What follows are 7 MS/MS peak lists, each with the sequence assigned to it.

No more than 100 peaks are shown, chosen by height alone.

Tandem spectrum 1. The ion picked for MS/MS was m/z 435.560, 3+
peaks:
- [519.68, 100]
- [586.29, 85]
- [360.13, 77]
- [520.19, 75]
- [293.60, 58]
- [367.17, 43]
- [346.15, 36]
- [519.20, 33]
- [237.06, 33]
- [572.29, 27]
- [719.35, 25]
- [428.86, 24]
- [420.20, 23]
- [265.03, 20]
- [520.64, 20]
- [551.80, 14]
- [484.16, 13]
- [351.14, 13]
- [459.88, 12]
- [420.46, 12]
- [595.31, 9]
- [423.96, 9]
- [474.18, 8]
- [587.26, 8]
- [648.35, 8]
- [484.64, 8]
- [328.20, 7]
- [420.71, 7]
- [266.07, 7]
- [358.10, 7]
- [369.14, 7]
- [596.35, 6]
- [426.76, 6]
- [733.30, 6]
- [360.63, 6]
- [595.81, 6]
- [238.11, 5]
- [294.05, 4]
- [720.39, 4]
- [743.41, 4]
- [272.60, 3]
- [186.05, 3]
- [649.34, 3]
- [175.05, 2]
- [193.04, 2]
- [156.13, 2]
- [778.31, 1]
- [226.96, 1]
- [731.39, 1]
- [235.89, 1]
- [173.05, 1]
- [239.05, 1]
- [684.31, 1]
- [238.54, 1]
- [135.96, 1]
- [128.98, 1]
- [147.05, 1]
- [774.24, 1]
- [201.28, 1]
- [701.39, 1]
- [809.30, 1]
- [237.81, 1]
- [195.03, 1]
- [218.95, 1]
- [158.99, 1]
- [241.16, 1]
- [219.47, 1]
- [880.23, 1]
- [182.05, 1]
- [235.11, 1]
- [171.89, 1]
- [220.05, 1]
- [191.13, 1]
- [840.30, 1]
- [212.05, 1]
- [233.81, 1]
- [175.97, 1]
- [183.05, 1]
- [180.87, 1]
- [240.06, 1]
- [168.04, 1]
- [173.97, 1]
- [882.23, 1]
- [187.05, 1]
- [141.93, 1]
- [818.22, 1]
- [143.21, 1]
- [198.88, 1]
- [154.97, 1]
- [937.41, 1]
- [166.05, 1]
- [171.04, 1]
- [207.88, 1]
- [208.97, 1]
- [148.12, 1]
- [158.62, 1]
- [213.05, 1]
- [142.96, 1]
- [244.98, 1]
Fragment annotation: 586.29 = y6; 293.60 = y6^2+; 733.30 = y7; 367.17 = y7^2+; 237.06 = b5^2+; 572.29 = b6; 719.35 = b7; 360.13 = b7^2+; 474.18 = b9^2+; 369.14 = b4-17; 351.14 = b7-18^2+; 587.26 = y6 M+1; 720.39 = b7 M+1
Call: GKAESVFPMPGGK
Confidence: high
Organism: Acidithiobacillus caldus
Precursor neutral mass: 1303.658 Da
Order taken from the database: G1-S5, P8-M9, P10-K13

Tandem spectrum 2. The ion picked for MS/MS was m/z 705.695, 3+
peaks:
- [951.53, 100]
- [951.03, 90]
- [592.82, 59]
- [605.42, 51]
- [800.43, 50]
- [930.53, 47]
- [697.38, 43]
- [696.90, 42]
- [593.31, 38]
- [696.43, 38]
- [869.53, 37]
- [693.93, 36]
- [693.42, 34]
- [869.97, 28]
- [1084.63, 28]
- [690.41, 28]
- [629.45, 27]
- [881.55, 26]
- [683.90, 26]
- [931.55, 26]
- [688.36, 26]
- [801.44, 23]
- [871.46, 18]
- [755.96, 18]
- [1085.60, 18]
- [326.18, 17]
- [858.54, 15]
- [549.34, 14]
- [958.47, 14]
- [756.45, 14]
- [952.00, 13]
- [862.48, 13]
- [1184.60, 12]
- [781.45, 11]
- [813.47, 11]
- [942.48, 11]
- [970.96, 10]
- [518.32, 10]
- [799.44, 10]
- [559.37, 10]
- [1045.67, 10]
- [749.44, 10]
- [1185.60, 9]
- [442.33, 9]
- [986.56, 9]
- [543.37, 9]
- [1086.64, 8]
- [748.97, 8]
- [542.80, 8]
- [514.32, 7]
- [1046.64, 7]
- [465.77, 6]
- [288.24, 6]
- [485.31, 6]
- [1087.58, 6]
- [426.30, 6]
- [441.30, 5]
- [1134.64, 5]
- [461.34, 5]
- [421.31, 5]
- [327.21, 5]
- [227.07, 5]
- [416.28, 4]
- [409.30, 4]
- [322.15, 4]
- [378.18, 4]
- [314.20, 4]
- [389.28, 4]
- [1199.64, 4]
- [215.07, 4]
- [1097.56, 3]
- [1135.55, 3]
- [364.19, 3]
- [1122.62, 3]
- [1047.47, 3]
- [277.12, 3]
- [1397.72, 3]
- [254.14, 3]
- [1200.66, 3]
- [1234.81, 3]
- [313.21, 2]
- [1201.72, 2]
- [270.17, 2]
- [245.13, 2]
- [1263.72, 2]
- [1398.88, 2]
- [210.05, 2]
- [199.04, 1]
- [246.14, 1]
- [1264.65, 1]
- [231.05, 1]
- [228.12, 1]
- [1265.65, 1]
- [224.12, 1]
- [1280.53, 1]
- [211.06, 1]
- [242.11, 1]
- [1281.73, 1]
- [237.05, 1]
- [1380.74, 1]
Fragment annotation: 288.24 = y2; 389.28 = y3; 518.32 = y4; 605.42 = y5; 881.55 = y7; 441.30 = y7^2+; 697.38 = y12^2+; 869.53 = y15^2+; 951.03 = y16^2+; 215.07 = b2; 378.18 = b3; 593.31 = b5; 1234.81 = b11; 1397.72 = b12; 755.96 = b13^2+; 799.44 = b14^2+; 970.96 = b17^2+; 688.36 = y12-18^2+; 461.34 = b4-18; 690.41 = b12-18^2+; 1398.88 = b12 M+1
Call: TLYTNELDRGAYISETLR
Confidence: high
Precursor neutral mass: 2114.063 Da
Order taken from the database: T1-L2, T4-N5, L7-A11

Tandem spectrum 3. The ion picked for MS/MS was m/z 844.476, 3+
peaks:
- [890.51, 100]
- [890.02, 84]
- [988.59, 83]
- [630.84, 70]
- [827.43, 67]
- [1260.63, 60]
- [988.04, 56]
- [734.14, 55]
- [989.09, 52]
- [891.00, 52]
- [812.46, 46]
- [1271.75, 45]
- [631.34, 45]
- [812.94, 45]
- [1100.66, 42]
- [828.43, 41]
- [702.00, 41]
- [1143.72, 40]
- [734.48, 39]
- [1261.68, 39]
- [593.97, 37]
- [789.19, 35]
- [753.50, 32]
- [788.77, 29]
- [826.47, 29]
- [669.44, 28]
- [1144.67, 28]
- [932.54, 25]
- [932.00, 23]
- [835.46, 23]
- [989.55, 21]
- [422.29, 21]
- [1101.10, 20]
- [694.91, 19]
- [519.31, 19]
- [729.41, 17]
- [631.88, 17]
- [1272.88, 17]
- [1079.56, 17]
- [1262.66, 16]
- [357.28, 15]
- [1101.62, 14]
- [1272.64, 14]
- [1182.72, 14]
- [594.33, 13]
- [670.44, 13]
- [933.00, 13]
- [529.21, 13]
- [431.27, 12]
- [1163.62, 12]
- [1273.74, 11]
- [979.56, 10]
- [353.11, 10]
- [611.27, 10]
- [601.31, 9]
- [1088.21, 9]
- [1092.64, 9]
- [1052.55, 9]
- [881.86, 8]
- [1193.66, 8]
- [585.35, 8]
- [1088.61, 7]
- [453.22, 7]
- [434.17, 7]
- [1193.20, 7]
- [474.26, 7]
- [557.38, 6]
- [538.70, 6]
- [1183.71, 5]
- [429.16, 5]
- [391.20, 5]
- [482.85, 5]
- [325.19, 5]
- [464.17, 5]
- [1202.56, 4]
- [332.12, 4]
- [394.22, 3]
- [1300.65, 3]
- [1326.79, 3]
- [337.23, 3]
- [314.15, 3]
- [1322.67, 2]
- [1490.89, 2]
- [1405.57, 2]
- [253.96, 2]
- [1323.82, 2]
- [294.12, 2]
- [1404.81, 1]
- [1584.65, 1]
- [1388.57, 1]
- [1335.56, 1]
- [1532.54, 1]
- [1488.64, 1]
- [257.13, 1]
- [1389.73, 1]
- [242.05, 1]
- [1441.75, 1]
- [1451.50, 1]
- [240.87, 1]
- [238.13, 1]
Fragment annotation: 357.28 = y3; 669.44 = y6; 827.43 = y8; 482.85 = y9^2+; 1092.64 = y10; 1163.62 = y11; 1260.63 = y12; 630.84 = y12^2+; 694.91 = y13^2+; 890.02 = y17^2+; 593.97 = y17^3+; 988.04 = y19^2+; 1052.55 = y20^2+; 702.00 = y20^3+; 1100.66 = y21^2+; 734.14 = y21^3+; 788.77 = y22^3+; 332.12 = b3; 429.16 = b4; 557.38 = b5; 753.50 = b7; 474.26 = b9^2+; 1143.72 = b11; 1271.75 = b12; 932.00 = b18^2+; 1088.21 = b21^2+; 1193.20 = b23^2+; 314.15 = b3-18; 1079.56 = b21-17^2+ or b21-18^2+; 670.44 = y6 M+1; 828.43 = y8 M+1; 1144.67 = b11 M+1; 1261.68 = y12 M+1; 1272.64 = b12 M+1
Call: APYPKPVPPPVKPAQHSAPNTPLK
Confidence: high
Precursor neutral mass: 2530.406 Da
Order taken from the database: A1-P2, P6-V7, P10-V11, S17-A18, P19-T21, P22-L23

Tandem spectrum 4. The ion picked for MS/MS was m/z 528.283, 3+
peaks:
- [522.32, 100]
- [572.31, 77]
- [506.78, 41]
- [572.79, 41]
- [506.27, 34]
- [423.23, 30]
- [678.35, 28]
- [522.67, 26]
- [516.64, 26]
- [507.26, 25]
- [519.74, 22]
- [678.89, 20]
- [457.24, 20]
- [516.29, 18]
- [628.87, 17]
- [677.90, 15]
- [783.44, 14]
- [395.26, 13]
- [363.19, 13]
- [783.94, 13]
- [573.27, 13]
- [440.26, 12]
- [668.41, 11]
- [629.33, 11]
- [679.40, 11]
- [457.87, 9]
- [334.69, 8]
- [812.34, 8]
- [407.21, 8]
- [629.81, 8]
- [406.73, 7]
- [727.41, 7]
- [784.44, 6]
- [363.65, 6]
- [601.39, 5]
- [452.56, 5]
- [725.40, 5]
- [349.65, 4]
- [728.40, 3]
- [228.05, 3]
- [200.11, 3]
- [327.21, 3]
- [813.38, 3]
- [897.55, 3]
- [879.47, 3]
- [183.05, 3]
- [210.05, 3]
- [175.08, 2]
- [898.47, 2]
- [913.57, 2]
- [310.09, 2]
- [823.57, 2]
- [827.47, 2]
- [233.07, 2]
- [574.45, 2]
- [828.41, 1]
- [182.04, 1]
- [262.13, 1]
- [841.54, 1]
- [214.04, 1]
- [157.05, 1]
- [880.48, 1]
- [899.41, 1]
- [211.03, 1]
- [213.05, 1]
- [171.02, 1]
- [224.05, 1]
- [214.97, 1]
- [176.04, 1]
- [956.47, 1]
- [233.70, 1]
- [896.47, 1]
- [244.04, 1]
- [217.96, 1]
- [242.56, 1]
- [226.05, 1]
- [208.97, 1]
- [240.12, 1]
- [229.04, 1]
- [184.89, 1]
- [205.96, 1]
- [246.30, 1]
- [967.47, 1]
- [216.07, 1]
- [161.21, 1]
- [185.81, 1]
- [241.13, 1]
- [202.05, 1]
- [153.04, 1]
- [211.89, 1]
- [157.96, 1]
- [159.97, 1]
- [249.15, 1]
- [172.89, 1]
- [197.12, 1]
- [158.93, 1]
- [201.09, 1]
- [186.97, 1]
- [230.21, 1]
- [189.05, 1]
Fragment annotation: 175.08 = y1; 668.41 = y6; 334.69 = y6^2+; 725.40 = y7; 363.19 = y7^2+; 812.34 = y8; 406.73 = y8^2+; 913.57 = y9; 457.24 = y9^2+; 572.31 = y11^2+; 628.87 = y12^2+; 678.35 = y13^2+; 228.05 = b2; 327.21 = b3; 440.26 = b4; 506.78 = b10^2+; 210.05 = b2-18; 423.23 = b4-17; 897.55 = b9-18; 200.11 = a2; 813.38 = y8 M+1
Call: QVVIVMTSGPSTAHR
Confidence: high
Organism: Acidithiobacillus caldus
Precursor neutral mass: 1581.827 Da
Order taken from the database: Q1-V2, V5-M6, S11-H14

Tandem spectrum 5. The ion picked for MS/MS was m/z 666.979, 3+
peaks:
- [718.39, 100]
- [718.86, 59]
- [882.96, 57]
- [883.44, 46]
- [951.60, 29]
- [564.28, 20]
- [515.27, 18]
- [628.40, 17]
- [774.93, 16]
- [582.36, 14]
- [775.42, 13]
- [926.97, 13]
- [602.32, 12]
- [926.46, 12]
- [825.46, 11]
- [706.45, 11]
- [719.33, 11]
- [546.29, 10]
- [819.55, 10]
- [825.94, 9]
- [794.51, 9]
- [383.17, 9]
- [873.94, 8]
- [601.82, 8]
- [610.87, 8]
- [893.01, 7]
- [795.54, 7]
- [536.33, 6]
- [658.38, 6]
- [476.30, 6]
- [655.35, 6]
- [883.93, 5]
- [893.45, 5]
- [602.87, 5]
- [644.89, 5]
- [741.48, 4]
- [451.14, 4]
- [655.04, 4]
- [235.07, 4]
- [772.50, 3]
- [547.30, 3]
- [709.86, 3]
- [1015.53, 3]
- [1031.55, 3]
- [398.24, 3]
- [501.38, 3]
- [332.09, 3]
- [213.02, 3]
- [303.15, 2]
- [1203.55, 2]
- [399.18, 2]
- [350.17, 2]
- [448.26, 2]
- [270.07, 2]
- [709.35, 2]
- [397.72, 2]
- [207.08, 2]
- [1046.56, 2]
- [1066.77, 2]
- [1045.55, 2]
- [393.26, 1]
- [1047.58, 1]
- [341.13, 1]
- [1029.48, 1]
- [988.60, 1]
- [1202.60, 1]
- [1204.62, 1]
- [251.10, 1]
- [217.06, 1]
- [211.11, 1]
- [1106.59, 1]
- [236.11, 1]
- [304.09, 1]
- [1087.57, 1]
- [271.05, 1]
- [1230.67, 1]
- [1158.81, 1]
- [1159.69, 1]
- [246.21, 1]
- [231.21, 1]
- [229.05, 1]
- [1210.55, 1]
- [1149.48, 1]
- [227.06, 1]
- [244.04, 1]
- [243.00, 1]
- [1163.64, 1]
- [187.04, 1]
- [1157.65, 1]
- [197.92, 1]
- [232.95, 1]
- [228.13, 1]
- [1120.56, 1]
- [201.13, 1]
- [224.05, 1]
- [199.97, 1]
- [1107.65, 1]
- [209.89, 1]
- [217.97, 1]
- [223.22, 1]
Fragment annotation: 383.17 = y6^2+; 1015.53 = y8; 718.39 = y12^2+; 774.93 = y13^2+; 825.46 = y14^2+; 882.96 = y15^2+; 926.46 = y16^2+; 235.07 = b2; 350.17 = b3; 451.14 = b4; 564.28 = b5; 873.94 = y15-18^2+; 332.09 = b3-18; 546.29 = b5-18; 772.50 = b7-18; 536.33 = a5; 547.30 = b5-18 M+1
Call: FSDTLPEGHYSDFLNTR
Confidence: fairly high
Precursor neutral mass: 1997.915 Da
Order taken from the database: P6-H9, Y10-S11, D12-R17

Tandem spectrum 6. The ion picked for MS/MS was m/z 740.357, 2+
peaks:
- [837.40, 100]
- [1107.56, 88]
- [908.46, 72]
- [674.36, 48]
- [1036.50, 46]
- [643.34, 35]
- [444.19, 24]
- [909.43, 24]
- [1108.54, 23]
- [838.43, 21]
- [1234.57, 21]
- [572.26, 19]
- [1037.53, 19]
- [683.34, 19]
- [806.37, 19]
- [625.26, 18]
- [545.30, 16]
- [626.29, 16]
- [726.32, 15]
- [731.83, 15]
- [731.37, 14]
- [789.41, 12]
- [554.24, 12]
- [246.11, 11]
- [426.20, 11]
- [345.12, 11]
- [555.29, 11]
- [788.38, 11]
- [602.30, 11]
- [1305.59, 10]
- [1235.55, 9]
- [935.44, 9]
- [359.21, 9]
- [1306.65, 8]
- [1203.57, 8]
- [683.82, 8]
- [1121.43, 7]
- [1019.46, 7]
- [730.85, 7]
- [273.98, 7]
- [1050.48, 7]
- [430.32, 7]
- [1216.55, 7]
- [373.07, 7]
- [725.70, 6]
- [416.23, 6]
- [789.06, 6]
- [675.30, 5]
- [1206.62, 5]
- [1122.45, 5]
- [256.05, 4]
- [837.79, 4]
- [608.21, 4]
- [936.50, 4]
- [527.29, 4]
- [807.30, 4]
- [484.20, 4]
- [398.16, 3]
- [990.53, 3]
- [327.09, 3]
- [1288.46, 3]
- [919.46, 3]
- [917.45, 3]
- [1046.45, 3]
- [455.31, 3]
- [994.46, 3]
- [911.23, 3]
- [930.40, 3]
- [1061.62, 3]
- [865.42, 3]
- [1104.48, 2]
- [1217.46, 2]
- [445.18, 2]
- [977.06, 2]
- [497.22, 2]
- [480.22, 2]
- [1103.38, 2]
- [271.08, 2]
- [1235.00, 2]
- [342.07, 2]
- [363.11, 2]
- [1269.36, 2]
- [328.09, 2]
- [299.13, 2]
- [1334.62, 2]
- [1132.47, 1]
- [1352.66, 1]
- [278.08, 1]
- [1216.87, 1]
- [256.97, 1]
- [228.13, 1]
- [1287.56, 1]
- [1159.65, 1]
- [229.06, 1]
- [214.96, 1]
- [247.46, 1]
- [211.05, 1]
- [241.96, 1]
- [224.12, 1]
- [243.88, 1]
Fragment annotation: 359.21 = y3; 430.32 = y4; 545.30 = y5; 674.36 = y6; 837.40 = y7; 908.46 = y8; 1036.50 = y9; 1107.56 = y10; 1206.62 = y11; 273.98 = b3; 373.07 = b4; 444.19 = b5; 572.26 = b6; 643.34 = b7; 806.37 = b8; 935.44 = b9; 1050.48 = b10; 1121.43 = b11; 1234.57 = b12; 1305.59 = b13; 527.29 = y5-18; 1019.46 = y9-17; 256.05 = b3-18; 426.20 = b5-18; 554.24 = b6-18; 625.26 = b7-18; 788.38 = b8-18; 789.41 = b8-17; 917.45 = b9-18; 1104.48 = b11-17; 1216.55 = b12-18; 1287.56 = b13-18; 345.12 = a4; 416.23 = a5; 246.11 = y2 or a3; 731.37 = prec-18^2+; 445.18 = b5 M+1; 675.30 = y6 M+1; 807.30 = b8 M+1; 909.43 = y8 M+1; 936.50 = b9 M+1; 1037.53 = y9 M+1; 1108.54 = y10 M+1; 1122.45 = b11 M+1; 1306.65 = b13 M+1
Call: GTDVAQAYEDAIAR
Confidence: high
Organism: Acidithiobacillus caldus
Precursor neutral mass: 1478.699 Da
Order taken from the database: G1-D3

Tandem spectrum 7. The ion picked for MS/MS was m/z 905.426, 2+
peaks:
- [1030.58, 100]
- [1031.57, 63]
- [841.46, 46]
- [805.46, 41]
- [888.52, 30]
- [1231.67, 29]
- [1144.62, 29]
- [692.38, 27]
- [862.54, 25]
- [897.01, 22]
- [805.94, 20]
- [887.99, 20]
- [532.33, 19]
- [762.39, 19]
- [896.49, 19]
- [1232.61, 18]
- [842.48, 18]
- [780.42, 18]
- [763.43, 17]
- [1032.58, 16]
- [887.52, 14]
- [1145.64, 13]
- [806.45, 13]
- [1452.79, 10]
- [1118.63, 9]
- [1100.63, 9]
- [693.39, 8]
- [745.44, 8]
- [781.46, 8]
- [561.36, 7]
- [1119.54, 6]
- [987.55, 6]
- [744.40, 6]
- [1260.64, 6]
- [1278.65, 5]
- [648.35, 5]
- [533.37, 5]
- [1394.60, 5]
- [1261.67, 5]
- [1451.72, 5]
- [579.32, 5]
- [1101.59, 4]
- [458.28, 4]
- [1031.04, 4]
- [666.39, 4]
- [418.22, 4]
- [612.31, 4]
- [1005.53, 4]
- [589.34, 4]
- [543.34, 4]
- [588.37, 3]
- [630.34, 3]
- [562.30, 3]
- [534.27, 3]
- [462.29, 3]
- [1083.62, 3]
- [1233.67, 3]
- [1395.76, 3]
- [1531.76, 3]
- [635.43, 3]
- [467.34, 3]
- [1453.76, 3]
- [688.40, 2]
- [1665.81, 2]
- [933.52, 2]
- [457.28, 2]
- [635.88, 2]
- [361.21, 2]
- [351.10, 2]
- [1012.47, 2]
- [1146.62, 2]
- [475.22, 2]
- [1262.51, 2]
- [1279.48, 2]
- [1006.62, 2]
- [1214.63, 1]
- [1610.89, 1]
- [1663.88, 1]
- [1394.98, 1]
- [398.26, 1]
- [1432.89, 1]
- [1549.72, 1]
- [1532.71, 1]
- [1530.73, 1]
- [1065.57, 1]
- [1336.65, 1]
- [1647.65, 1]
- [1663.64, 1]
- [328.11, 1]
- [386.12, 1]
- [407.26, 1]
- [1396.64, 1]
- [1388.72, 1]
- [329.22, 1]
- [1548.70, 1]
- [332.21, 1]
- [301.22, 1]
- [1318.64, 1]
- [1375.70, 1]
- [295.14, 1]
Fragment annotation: 418.22 = y4; 532.33 = y6; 692.38 = y7; 805.46 = y8; 933.52 = y9; 467.34 = y9^2+; 1030.58 = y10; 1144.62 = y11; 1231.67 = y12; 1394.60 = y13; 1451.72 = y14; 579.32 = b6; 666.39 = b7; 780.42 = b8; 1005.53 = b10; 1118.63 = b11; 1278.65 = b12; 457.28 = y5-18; 561.36 = b6-18; 648.35 = b7-18; 762.39 = b8-18; 987.55 = b10-18; 1100.63 = b11-18; 1260.64 = b12-18; 1531.76 = b16-17; 896.49 = prec-18^2+; 533.37 = y6 M+1; 693.39 = y7 M+1; 781.46 = b8 M+1; 1006.62 = b10 M+1; 1119.54 = b11 M+1; 1145.64 = y11 M+1; 1232.61 = y12 M+1; 1279.48 = b12 M+1; 1532.71 = b16-17 M+1
Call: VTGTGYSNPQLC[+57.0215]GGGVDK
Confidence: high
Organism: Acidithiobacillus caldus
Precursor neutral mass: 1808.837 Da
Order taken from the database: V1-T4, G15-K18

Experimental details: Species of origin: Acidithiobacillus caldus. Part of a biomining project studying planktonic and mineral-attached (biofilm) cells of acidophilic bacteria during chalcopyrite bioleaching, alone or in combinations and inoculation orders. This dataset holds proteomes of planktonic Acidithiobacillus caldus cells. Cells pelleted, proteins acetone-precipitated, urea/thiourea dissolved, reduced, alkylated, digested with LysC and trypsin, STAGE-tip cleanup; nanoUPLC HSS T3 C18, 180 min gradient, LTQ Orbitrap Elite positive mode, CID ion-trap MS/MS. Protease for the digest: trypsin. Analysis was carried out on LTQ Orbitrap Elite. Fragment m/z values are accurate only to about 0.5.